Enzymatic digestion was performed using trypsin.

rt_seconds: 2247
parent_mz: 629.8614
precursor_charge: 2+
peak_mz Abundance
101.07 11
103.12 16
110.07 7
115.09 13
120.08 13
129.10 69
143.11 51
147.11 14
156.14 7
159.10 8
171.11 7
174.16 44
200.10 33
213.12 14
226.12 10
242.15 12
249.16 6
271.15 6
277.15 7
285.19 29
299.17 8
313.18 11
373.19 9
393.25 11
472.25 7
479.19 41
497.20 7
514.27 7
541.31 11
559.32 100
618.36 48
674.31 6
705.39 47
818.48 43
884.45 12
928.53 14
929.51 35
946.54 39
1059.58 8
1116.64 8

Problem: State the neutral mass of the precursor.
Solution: It is 1257.708 Da, since (m/z − 1.00728) × 2 gives that value.

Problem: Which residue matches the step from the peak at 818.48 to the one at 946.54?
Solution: Gap of 128.06 observed, consistent with residue mass 128.06 for glutamine (Q).

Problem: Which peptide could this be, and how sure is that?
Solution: AAGIQLSPQFVK [0.99]

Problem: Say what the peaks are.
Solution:
ion	m/z
y1-18	129.10
y5	618.36
y6	705.39
y7	818.48
y8	946.54
y8-17	929.51
b3	200.10
y1	147.11
y8-18	928.53
a2	115.09
imm F	120.08
int AGI	242.15
y3	393.25
imm Q	101.07
int PQF	373.19
y10	1116.64
int GIQ	299.17
int PQFV	472.25

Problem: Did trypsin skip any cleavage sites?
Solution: Zero missed sites.

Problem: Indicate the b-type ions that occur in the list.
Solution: b3.

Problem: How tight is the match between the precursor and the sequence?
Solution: The calculated m/z is 629.8613, so the error is +0.1 ppm.

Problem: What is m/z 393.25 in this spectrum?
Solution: The ion y3 gives the peak at m/z 393.25; it corresponds to the last 3 residues (FVK), charge 1+.